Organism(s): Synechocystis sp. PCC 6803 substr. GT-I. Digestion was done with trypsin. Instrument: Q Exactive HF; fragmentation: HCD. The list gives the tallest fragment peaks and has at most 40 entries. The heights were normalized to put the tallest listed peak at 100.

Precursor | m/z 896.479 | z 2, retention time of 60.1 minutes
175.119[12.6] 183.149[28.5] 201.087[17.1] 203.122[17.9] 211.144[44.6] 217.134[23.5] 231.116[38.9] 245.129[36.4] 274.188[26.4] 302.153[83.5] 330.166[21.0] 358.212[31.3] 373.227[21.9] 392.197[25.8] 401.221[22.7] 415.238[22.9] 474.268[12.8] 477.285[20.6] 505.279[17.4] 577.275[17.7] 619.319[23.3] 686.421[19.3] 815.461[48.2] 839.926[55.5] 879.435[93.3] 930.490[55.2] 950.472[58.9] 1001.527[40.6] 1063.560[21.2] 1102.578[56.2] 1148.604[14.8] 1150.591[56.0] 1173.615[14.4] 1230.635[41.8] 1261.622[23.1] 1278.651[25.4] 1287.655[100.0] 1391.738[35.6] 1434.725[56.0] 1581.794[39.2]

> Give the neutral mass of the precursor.
1790.943 Da = 2 × (m/z − 1.00728).

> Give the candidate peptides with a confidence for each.
VMAVLQSLAPYWQSAK
Posterior probability: 99%

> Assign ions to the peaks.
a2+ (203.122) | b2+ (231.116) | b3+ (302.153) | a4+ (373.227) | b4+ (401.221) | internal MAVL (415.238) | y5+ (619.319) | y7+ (879.435) | y8+ (950.472) | y9+ (1063.560) | y10+ (1150.591) | y11-NH3+ (1261.622) | y11+ (1278.651) | y12+ (1391.738)
Apparently also in the isolation window: LPFFGGATANEVLAEVR [z=2] - y1+ (175.119) | b2+ (211.144) | y2+ (274.188) | b3+ (358.212) | y4+ (474.268) | b4+ (505.279) | y6+ (686.421) | y7+ (815.461)